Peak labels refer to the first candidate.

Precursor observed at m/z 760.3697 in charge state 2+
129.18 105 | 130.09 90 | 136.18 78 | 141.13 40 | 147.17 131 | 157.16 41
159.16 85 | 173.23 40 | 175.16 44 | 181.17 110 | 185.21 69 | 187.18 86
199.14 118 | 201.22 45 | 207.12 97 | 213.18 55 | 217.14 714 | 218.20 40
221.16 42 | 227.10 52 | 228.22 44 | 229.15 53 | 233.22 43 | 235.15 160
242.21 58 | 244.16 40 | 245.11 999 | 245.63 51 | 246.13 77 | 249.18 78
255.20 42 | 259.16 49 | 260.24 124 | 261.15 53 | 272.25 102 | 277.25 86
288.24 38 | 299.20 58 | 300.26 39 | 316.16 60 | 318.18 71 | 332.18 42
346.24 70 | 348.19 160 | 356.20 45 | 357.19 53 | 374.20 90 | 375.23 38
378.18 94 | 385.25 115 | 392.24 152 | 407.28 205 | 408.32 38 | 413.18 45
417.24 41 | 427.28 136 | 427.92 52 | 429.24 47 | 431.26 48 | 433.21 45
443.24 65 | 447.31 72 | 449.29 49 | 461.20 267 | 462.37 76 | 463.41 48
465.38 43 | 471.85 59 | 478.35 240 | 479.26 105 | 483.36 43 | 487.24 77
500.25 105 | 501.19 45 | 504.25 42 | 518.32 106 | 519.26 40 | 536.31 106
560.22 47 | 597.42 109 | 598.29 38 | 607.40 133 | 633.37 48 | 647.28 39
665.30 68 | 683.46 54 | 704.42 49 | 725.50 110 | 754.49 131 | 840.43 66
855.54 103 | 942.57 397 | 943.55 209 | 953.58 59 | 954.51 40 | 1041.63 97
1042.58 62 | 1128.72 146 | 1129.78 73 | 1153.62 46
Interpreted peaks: y1 +K = 147.17, y2 +L = 260.24, y3 +F = 407.28, y4 +A = 478.35, y5 +E = 607.40, y6 +F = 754.49, y7 +T = 855.54, y8 +S = 942.57, y9 +V = 1041.63, y10 +S = 1128.72, b2 +DE = 245.11, b3 +F = 392.24, b4 +S = 479.26, b6 +VS = 665.30, y1-H2O = 129.18, y2-H2O = 242.21, b2-H2O = 227.10, b3-H2O = 374.20, b4-H2O = 461.20, b5-H2O = 560.22, b6-H2O = 647.28, a2 = 217.14, y3 iso1 = 408.32, b4-H2O iso1 = 462.37, y8 iso1 = 943.55, y10 iso1 = 1129.78
Peptide matches: {"DEFSVSTFEAFLK": 0.99}
Error: +0.4 ppm
Explained intensity: 50%
Bond coverage: 11 of 12
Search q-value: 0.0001
From protein: Protein disulfide-isomerase (LOC409911, A0A7M7TFL1)
Location: 328-340
Species: Apis mellifera
Neutral mass: 1518.725 Da
Residues the ladder does not order: D1-E2

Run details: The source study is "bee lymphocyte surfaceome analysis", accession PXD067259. Species of origin: Apis mellifera. Experimental condition: material: hemocytes; extract: cell-surface tryptic shaving peptides. The digestion used trypsin. Mass spectrometer Orbitrap Exploris 240, fragmentation HCD. Expect fragment mass errors of up to 0.5 m/z.